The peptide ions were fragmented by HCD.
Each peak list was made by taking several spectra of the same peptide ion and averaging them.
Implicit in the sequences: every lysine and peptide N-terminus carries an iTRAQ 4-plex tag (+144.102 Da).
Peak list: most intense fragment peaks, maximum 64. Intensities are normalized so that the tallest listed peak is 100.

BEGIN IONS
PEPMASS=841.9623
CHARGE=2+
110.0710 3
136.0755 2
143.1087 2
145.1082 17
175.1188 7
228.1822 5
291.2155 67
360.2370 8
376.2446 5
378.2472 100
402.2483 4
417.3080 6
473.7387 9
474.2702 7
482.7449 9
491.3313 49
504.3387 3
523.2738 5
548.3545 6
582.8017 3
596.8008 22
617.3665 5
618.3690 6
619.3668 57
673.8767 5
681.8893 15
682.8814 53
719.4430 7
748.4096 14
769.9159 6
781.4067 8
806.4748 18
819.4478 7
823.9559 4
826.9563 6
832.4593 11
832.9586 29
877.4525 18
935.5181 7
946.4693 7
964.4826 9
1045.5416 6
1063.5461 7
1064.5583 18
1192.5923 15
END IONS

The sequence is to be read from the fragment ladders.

The precursor appears at m/z 841.9623 with charge 2+; its neutral mass is 1681.910 Da.

y series, C-terminal end first, starting from the mass of water plus a proton (19.018):
y1 291.2155: +272.1977 = K(+144.10)
y2 378.2472: +87.0317 = S
y3 491.3313: +113.0841 = L/I
y5 719.4430: +228.1117 = a gap, perhaps D + L/I, or E + V, or M + P
y6 806.4748: +87.0318 = S
y7 935.5181: +129.0433 = E
y8 1064.5583: +129.0402 = E
Remainder from the last y ion to MH+: 618.36 = a stretch of undetermined residues

Start at 1.007 (a proton) and follow the b series from the N-terminus:
b1 417.3080: +416.3007 = K(+144.10) with the terminal +144.10
b2 504.3387: +87.0307 = S
b3 619.3668: +115.0281 = D
b4 748.4096: +129.0428 = E
b5 877.4525: +129.0429 = E
b6 964.4826: +87.0301 = S
b7 1063.5461: +99.0635 = V
b8 1192.5923: +129.0462 = E
From: last b ion; to: whole peptide (MH+ - H2O); difference: 472.31 = a stretch of undetermined residues

The peptide matched here is KSDEESVEISK; its mass is calculated as 1681.910 Da. These steps cannot tell L from I.

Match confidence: near certain
Peaks accounted for:
291.2155 → y_1 +K
378.2472 → y_2 +S
491.3313 → y_3 +I
719.4430 → y_5 +VE
806.4748 → y_6 +S
935.5181 → y_7 +E
1064.5583 → y_8 +E
417.3080 → b_1 +K
504.3387 → b_2 +S
619.3668 → b_3 +D
748.4096 → b_4 +E
877.4525 → b_5 +E
964.4826 → b_6 +S
482.7449 → b_6(2+)
1063.5461 → b_7 +V
1192.5923 → b_8 +E
596.8008 → b_8(2+)
360.2370 → y_2-H2O
946.4693 → b_6-H2O
473.7387 → b_6-H2O(2+)
1045.5416 → b_7-H2O
523.2738 → b_7-H2O(2+)
832.9586 → precursor-H2O(2+)
145.1082 → whole tag